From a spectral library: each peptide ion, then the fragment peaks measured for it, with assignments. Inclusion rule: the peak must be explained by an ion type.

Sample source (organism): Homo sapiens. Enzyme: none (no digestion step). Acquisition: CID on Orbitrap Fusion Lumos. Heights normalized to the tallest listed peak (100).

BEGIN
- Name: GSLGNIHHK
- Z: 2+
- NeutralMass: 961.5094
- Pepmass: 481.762
M/Z            abundance (%)  Annotation
240.133        20             b(3)-H2O
266.161        49             y(2)-H2O
284.172        17             y(2)
353.193        16             y(6)++
401.224        15             y(7)-NH3++
403.220        50             y(3)-H2O
409.735        70             y(7)++
421.231        48             y(3)
534.315        17             y(4)
542.293        15             b(6)
679.350        100            b(7)
705.375        93             y(6)
798.397        21             b(8)-H2O
816.409        97             b(8)
END
Conf.: 99%